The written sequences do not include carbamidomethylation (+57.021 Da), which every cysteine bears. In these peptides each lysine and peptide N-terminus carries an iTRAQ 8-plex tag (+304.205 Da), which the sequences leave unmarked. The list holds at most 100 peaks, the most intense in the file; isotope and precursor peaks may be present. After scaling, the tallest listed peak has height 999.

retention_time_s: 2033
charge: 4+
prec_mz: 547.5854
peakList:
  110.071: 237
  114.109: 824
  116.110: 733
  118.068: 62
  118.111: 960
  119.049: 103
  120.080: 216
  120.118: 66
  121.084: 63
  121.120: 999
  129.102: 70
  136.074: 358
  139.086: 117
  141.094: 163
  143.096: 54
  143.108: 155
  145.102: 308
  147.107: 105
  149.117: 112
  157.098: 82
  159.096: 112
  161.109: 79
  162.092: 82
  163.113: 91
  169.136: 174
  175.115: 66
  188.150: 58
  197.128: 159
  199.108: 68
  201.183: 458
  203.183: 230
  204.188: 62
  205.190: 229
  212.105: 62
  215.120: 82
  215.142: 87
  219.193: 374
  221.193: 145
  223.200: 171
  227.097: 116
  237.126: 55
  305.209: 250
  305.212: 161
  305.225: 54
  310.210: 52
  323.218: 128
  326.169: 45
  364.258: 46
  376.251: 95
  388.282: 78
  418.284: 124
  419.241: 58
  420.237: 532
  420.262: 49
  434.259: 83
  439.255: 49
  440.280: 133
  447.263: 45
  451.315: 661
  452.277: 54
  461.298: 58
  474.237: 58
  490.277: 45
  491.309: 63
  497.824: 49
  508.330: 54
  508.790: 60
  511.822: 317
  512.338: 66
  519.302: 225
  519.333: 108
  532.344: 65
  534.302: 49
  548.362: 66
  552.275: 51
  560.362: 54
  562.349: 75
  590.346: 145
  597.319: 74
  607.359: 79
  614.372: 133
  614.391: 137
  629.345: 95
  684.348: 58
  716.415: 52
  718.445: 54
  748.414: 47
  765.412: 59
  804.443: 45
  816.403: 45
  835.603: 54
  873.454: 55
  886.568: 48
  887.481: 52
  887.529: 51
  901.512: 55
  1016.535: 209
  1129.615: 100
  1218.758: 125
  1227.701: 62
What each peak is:
y1 +K	451.315
y2 +Y	614.391
b1 +D	420.237
b2 +V	519.302
b3 +A	590.346
b4^2+ +K	511.822
b5^2+ +P	560.362
b6 +V	1218.758
a2	491.309
a3	562.349
int. PVI	310.210
int. PVIE	439.255
immonium Y	136.074
intact tag	305.212
reporter ion	114.109
reporter ion	116.110
reporter ion	118.111
reporter ion	120.118
reporter ion	121.120
Top candidate: DVAKPVIELYK [0.99]
Modifications: only the fixed ones
Monoisotopic mass: 2186.3443 Da
Mass error: -14.5 ppm
Explained intensity: 44%
Cleavages seen: 8 of 10
Protein: Adenylate kinase 4 (AK4, A0ABI7YK94)
Protein's organism: Felis catus
Observed mass: 2186.312 Da
Stretches of unproven order: I7-L9

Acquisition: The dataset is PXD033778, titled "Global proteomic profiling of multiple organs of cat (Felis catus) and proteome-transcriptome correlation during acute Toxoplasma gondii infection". The sample was obtained from Felis catus. Sample details: time: 7 days post-infection. Proteins were subjected to digestion with trypsin. Instrument of acquisition: TripleTOF 5600.